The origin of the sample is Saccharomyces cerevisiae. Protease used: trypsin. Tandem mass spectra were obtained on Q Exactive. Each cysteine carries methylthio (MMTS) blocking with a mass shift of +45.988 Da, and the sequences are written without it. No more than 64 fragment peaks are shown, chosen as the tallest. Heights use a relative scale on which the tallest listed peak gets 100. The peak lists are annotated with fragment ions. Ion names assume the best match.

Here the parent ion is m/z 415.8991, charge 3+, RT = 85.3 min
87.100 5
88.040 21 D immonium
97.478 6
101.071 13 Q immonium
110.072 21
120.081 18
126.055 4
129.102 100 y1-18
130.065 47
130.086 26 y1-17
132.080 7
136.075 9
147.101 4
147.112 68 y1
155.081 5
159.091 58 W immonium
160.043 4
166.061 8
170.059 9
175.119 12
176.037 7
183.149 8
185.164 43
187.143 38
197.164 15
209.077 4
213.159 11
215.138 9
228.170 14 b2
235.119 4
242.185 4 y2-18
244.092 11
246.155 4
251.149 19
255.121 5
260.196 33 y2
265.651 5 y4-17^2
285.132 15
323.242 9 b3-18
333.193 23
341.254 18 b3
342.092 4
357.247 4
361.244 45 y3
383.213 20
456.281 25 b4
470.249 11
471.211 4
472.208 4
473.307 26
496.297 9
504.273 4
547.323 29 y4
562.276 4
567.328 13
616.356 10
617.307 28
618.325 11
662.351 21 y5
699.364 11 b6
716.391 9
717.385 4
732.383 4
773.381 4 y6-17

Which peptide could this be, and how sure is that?
KVLDQDWTLK (prob. 99%)